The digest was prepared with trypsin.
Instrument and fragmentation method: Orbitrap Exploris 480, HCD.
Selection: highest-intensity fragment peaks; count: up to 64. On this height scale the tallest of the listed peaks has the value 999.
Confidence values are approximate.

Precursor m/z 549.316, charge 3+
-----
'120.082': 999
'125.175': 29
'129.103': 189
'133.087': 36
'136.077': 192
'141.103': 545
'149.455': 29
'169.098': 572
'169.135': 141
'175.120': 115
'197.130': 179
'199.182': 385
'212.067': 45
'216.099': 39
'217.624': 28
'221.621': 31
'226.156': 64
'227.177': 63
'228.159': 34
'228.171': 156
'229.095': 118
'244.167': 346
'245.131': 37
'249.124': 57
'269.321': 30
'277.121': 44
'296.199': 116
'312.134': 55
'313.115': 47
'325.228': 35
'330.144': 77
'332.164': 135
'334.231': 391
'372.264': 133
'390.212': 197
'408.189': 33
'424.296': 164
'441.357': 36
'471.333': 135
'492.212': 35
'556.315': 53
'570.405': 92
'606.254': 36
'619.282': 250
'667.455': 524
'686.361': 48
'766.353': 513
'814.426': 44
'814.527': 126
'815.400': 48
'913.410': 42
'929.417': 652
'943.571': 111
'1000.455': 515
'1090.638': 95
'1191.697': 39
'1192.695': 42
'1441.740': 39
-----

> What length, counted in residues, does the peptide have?
Peptide length = 14 residues.

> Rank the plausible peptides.
  LLNNTFEFPVVKPK (99%)

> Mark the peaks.
120.082	imm F
129.103	y1-H2O
199.182	a2
226.156	y2-H2O
227.177	b2
244.167	y2
296.199	int(PVV)
312.134	int(NNT-H2O)
325.228	int(VKP)
330.144	int(NNT)
334.231	y6^2
372.264	y3
424.296	int(PVVK)
471.333	y4
492.212	int(NTFE)
556.315	b5
570.405	y5
667.455	y6
686.361	b6-NH3
814.527	y7
815.400	b7-NH3
943.571	y8
1090.638	y9
1191.697	y10
1192.695	y10 iso1

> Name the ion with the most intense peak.
Assignment for m/z 120.082: imm F, i.e. the immonium ion of phenylalanine.

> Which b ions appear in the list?
b2 and b5.